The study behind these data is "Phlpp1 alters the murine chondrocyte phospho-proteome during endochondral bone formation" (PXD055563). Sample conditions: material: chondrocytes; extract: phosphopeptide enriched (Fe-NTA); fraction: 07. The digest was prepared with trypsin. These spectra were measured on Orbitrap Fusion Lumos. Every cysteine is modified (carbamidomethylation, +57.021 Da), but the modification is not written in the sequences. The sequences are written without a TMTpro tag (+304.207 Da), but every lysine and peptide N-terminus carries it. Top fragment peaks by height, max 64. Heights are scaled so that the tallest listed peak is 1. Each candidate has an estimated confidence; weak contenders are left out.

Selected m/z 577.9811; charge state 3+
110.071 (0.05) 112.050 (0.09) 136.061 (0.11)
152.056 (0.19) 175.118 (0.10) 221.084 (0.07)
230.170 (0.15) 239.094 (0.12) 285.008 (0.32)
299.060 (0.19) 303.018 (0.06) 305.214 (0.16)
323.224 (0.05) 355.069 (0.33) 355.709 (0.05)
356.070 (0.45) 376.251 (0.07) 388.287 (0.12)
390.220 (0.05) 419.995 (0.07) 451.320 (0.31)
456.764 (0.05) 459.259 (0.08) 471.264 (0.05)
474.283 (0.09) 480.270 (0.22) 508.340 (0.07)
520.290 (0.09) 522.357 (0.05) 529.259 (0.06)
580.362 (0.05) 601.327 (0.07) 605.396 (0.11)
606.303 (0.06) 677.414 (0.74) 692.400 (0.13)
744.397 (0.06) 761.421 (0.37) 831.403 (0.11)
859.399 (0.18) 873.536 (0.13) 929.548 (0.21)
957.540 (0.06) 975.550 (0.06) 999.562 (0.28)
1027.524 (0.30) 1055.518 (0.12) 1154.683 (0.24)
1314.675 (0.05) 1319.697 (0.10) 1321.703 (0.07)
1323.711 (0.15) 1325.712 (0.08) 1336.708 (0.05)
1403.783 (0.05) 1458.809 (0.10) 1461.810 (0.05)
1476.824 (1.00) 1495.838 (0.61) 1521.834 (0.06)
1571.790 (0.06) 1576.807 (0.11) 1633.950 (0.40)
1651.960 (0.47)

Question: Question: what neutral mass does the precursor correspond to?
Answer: 1730.921 Da. Working: subtract the proton mass 1.00728 from the m/z, then multiply by 3.

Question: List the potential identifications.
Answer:
  SGSRS[+79.9663]PVPEK - 95%

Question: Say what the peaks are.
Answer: 451.32 -> y1; 580.36 -> y2; 677.41 -> y3; 873.54 -> y5; 692.40 -> b4; 859.40 -> b5; 1055.52 -> b7; 761.42 -> b5-98; 957.54 -> b7-98; 831.40 -> a5; 1027.52 -> a7; 305.21 -> tag ion

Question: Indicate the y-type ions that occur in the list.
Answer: y1, y2, y3 and y5.